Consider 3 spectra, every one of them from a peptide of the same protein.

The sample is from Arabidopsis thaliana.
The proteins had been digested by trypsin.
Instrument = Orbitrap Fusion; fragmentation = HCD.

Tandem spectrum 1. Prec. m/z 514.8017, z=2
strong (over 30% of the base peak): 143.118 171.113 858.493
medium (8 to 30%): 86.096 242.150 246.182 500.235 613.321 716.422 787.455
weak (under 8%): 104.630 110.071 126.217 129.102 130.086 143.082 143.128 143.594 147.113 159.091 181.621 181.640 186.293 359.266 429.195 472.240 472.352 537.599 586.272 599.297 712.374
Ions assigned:
m/z 143.12: a2
m/z 858.49: y8
m/z 171.11: b2
m/z 787.46: y7
m/z 716.42: y6
m/z 86.10: imm(L/I)
m/z 246.18: y2
m/z 242.15: b3
m/z 472.35: y4
m/z 147.11: y1
m/z 429.20: AEDL internal
m/z 359.27: y3
m/z 143.08: AA internal
m/z 130.09: y1-NH3
m/z 129.10: y1-H2O
Potential peptides:
* AVAAEDLIVK (confidence 99%)

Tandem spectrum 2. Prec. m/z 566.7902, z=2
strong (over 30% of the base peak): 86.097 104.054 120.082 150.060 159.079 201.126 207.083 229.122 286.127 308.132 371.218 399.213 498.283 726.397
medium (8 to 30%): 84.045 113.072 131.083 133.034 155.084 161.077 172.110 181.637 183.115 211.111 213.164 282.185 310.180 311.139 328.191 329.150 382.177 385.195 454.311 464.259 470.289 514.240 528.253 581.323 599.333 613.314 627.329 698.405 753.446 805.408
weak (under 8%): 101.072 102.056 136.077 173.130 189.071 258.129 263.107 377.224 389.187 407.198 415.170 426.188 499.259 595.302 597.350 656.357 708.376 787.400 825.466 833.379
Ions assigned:
m/z 150.06: y1
m/z 399.21: PGMI internal
m/z 207.08: y2
m/z 286.13: PGM internal
m/z 229.12: b2
m/z 201.13: a2
m/z 498.28: PGMIV internal
m/z 159.08: TG internal
m/z 308.13: y3
m/z 86.10: imm(L/I)
m/z 726.40: b7
m/z 104.05: imm(M)
m/z 805.41: y8
m/z 155.08: PG internal
m/z 613.31: b6
m/z 599.33: PGMIVT internal
m/z 464.26: b5-H2O
m/z 211.11: b2-H2O
m/z 328.19: b3
m/z 131.08: TG-CO internal
m/z 310.18: b3-H2O
m/z 213.16: IV internal
m/z 84.05: imm(E-H2O)
m/z 385.20: VPGM internal
m/z 698.41: a7
m/z 595.30: b6-H2O
m/z 825.47: b8
m/z 389.19: y4-H2O
m/z 189.07: y2-H2O
m/z 407.20: y4
m/z 102.06: a1
m/z 787.40: y8-H2O
Potential peptides:
* EVVPGMIVTGM (confidence 99%)

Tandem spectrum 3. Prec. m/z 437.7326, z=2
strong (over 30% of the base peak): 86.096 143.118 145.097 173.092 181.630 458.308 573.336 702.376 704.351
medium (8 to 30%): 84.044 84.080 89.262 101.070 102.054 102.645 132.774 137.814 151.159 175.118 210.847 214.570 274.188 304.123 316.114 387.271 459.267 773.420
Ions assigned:
m/z 145.10: a2
m/z 702.38: y6
m/z 573.34: y5
m/z 458.31: y4
m/z 173.09: b2
m/z 86.10: imm(L/I)
m/z 175.12: y1
m/z 316.11: AED internal
m/z 84.04: imm(E-H2O)
m/z 773.42: y7
m/z 102.05: imm(E)
m/z 387.27: y3
m/z 274.19: y2
Potential peptides:
* TAEDAIVR (confidence 99%)

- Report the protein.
  Thiamine thiazole synthase, chloroplastic (THI1, Q38814).

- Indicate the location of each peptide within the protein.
  AVAAEDLIVK (184-193), TAEDAIVR (264-271), EVVPGMIVTGM (275-285).

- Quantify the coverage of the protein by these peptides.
  Residue count: 29 covered of 349 total (8%).